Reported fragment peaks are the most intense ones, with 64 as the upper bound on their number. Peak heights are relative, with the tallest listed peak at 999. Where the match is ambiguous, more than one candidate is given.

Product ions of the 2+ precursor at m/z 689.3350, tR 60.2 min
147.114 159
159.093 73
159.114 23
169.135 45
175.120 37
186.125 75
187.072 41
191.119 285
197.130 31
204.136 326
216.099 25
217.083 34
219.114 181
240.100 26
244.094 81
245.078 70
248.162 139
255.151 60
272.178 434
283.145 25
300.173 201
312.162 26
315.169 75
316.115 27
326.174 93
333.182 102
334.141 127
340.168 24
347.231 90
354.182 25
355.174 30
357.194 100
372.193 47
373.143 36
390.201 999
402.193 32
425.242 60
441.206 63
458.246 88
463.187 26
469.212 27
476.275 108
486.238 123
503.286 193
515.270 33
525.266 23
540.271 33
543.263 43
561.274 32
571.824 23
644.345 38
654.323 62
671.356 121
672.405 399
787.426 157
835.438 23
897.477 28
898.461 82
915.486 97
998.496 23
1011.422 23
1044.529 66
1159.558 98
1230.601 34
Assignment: FAN[Deamidated]EQDPVEVTK (secure)
Modified residues: deamidation on N3
Formula: C60H92N14O23
Calculated monoisotopic mass: 1376.6460 Da
Intensity explained: 31%
Neutral mass: 1376.655 Da
Stretches of unproven order: D6-V8
Matched peaks: 147.11 y1, 248.16 y2, 347.23 y3, 476.28 y4, 787.43 y7, 915.49 y8, 458.25 y8²⁺, 1044.53 y9, 1159.56 y10, 1230.60 y11, 219.11 b2, 334.14 b3, 463.19 b4, 897.48 y8-H2O, 898.46 y8-NH3, 191.12 a2, 316.12 internal AN[Deamidated]E, 326.17 internal PVE, 425.24 internal PVEV

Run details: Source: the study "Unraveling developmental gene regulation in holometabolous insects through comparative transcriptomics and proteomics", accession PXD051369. The origin of the sample is Bombyx mori. Sample details: material: whole animal; time: egg, freshly laid (white); stage: egg. Digest: trypsin. The spectra come from Orbitrap Exploris 480, and fragmentation was by HCD.